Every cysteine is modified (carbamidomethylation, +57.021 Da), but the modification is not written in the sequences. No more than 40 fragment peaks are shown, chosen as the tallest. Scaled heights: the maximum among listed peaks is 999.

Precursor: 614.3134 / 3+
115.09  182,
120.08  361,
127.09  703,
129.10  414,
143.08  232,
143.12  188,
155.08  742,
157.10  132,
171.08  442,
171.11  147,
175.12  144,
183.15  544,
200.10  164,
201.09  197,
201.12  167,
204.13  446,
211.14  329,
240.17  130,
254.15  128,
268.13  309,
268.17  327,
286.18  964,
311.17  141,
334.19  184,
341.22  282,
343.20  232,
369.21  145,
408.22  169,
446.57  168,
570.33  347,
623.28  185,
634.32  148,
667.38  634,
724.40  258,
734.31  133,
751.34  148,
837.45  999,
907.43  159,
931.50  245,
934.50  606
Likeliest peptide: VGPP[+15.9949]GPSGNAGPP[+15.9949]GPP[+15.9949]GPVGK
Confidence in the match: 25%
Other candidates: VGPPGP[+15.9949]SGNAGPP[+15.9949]GPP[+15.9949]GPVGK 10%; something else 65%
Assigned peaks (first sequence):
mz,ion
127.09,int GP-CO
129.10,a(2)
143.08,int P[+15.9949]G-CO
155.08,int GP
157.10,b(2)
171.08,int P[+15.9949]G
204.13,y(2)
254.15,b(3)
268.13,int GPP[+15.9949]
286.18,y(3)-NH3
311.17,int GPVG
334.19,y(7)^2
570.33,y(6)
667.38,y(7)
724.40,y(8)
837.45,y(9)
907.43,b(11)
934.50,y(10)

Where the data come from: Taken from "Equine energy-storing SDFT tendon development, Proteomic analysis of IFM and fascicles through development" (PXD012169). This sample is of Equus caballus origin. Protein digestion was performed with trypsin. Instrument | Q Exactive.